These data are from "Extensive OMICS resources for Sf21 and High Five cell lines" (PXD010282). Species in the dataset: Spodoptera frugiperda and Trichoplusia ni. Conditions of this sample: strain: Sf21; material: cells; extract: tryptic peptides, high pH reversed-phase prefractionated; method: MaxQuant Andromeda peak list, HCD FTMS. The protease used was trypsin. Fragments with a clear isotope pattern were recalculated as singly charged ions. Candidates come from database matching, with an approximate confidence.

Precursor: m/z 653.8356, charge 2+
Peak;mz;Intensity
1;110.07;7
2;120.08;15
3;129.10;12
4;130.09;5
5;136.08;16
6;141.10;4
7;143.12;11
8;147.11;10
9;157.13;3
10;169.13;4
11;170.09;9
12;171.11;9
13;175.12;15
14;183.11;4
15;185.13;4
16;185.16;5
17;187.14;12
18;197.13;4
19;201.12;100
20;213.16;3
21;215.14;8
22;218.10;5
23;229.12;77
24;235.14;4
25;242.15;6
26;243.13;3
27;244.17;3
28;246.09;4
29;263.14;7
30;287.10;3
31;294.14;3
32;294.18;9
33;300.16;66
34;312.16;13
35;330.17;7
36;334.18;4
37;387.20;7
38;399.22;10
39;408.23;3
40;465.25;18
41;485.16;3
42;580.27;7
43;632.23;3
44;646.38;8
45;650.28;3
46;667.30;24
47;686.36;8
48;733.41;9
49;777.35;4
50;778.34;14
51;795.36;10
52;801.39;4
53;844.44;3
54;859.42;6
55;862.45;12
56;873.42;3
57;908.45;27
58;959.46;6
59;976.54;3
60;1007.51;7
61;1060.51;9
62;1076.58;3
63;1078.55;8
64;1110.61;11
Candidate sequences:
1. DIAVLQSDGNFK, 99%
Molecular formula: C57H91N15O20; Calculated mass: 1305.6565 Da; Precursor mass error: +0.1 ppm; Explained intensity: 67%; Bond coverage: 10 of 11; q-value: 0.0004
Peak identities:
| m/z | ion |
|---|---|
| 120.08 | F immonium |
| 129.10 | y1-H2O |
| 130.09 | y1-NH3 |
| 143.12 | int AV-CO |
| 147.11 | y1 |
| 157.13 | int IA-CO |
| 171.11 | int AV |
| 185.13 | int IA |
| 185.16 | int VL-CO |
| 201.12 | a2 |
| 213.16 | int VL |
| 229.12 | b2 |
| 242.15 | int LQ |
| 287.10 | int DGN |
| 294.18 | y2 |
| 300.16 | b3 |
| 399.22 | b4 |
| 408.23 | y3 |
| 465.25 | y4 |
| 580.27 | y5 |
| 650.28 | y6-NH3 |
| 667.30 | y6 |
| 777.35 | y7-H2O |
| 778.34 | y7-NH3 |
| 795.36 | y7 |
| 908.45 | y8 |
| 1007.51 | y9 |
| 1078.55 | y10 |